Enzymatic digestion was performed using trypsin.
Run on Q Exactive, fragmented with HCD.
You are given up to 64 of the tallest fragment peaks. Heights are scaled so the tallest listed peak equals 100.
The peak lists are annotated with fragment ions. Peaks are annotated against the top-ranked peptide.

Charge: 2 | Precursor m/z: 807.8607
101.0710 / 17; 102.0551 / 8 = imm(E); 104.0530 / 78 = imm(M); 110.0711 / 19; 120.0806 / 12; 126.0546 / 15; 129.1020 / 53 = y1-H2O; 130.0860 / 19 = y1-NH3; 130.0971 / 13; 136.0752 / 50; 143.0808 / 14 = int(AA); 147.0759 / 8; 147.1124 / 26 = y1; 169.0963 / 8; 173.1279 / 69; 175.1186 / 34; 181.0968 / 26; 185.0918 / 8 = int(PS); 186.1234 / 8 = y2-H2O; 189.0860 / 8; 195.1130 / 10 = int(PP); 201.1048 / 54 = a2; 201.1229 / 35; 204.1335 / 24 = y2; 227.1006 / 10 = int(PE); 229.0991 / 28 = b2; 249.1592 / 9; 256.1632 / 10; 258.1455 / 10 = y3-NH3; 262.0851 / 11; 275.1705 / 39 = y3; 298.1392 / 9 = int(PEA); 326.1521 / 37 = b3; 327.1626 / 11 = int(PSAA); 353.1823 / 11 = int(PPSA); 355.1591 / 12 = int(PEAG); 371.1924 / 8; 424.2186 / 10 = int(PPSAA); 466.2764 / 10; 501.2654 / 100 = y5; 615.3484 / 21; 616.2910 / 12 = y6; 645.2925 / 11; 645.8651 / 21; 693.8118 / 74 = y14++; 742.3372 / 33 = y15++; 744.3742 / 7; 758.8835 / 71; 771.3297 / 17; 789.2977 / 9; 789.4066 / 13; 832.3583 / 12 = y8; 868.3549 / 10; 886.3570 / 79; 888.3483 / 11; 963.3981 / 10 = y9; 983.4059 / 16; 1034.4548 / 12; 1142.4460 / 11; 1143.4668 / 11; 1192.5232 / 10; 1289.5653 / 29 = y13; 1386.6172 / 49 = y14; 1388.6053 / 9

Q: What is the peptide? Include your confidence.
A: MPPPSAAMTDDPEAGK - 0.99

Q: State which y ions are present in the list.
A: y1, y2, y3, y5, y6, y8, y9, y13, y14 and y15.

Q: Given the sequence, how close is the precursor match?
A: We calculate m/z 807.8605, so the error is +0.2 ppm.

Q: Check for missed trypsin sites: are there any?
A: There are none.

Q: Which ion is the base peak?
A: m/z 501.2654 is identified as y5, representing the last 5 residues (PEAGK), charge 1+.